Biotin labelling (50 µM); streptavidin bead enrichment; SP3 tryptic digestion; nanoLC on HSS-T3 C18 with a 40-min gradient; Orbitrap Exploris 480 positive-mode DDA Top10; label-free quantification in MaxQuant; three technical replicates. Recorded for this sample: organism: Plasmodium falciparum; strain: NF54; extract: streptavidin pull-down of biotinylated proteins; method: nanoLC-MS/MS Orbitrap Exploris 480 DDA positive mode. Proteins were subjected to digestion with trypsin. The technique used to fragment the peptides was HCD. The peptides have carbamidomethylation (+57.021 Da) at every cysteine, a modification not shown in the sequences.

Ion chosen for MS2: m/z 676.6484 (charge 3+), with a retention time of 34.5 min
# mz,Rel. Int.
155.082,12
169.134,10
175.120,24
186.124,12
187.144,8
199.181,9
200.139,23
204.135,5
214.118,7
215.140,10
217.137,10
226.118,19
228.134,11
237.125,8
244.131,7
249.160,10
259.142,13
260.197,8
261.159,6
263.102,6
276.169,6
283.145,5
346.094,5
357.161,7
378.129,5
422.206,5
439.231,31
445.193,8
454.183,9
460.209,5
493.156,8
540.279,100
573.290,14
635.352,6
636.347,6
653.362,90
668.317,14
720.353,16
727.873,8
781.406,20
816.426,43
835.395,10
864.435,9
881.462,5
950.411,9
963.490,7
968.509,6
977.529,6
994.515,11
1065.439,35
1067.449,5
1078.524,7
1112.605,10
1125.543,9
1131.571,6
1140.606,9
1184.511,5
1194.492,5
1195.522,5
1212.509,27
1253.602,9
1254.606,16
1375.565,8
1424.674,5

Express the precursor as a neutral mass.
Mass (neutral) 2026.923 Da, computed as (m/z − 1.00728) × 3.

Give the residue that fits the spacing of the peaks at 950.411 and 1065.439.
The spacing comes out at 115.028. That corresponds to aspartate (D), residue mass 115.027.

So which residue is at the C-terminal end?
Arginine, i.e. R.

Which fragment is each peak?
{"y1": 175.120, "y2": 276.169, "y3": 439.231, "y4": 540.279, "y5": 653.362, "y6": 816.426, "y7": 963.490, "y8": 1078.524, "b2": 244.131, "b4": 460.209, "b5": 573.290, "b6": 720.353, "b7": 835.395, "b8": 950.411, "b9": 1065.439, "b10": 1212.509, "b11": 1375.565, "y2-NH3": 259.142, "y3-NH3": 422.206, "y5-H2O": 635.352, "y5-NH3": 636.347, "b2-H2O": 226.118, "b10-H2O": 1194.492, "a10": 1184.511, "int. LT-CO": 187.144, "int. LT": 215.140, "int. LF": 261.159, "int. FD": 263.102, "int. FDD": 378.129, "int. DSEL": 445.193, "int. FDDD": 493.156}

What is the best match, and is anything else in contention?
KDSELFDDDFYLTYTR, probability 0.99

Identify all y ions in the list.
y1, y2, y3, y4, y5, y6, y7 and y8.

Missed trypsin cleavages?
The peptide has 1, after K1.

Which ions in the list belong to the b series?
b2, b4, b5, b6, b7, b8, b9, b10 and b11.